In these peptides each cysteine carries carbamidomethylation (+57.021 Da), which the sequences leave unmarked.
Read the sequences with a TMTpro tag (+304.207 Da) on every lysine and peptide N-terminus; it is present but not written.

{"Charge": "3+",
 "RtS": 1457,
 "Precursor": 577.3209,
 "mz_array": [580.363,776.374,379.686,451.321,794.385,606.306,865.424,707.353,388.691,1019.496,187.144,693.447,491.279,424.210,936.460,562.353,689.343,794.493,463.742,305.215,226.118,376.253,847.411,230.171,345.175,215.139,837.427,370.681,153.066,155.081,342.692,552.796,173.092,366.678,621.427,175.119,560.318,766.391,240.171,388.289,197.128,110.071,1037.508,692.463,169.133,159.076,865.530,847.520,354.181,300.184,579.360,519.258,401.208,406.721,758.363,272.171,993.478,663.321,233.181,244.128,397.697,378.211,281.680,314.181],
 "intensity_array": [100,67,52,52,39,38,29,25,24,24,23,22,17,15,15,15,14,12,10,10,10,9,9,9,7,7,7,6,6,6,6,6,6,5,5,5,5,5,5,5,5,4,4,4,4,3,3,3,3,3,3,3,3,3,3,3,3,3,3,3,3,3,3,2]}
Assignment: ADDTSAATIEK
How sure: confident
Alternative assignments: none
Calculated mass: 1728.9391 Da; Protein: WW domain-binding protein 11 (WBP11, Q9Y2W2); Residues: 546-556; Organism: Homo sapiens
Matched peaks: internal AT-H2O 155.08 | internal SA 159.08 | internal AT 173.09 | internal TI-CO 187.14 | internal TI-H2O 197.13 | internal TI 215.14 | internal AAT-H2O 226.12 | internal AAT 244.13 | y2-H2O++ 281.68 | whole tag 305.22 | b1 376.25 | y1 451.32 | b2 491.28 | y2-H2O 562.35 | y2 580.36 | b3 606.31 | b4-H2O 689.34 | y3 693.45 | b4 707.35 | a5 766.39 | b5-H2O 776.37 | b5 794.39 | y4 794.49 | a6 837.43 | b6-H2O 847.41 | y5-H2O 847.52 | b6 865.42 | y5 865.53 | b7 936.46 | b8-H2O 1019.50 | b8 1037.51

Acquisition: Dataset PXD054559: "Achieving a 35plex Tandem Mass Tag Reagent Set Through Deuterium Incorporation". The sample under study is from Homo sapiens. Sample details: material: cells. Protease used: trypsin. Peptides were fragmented with HCD.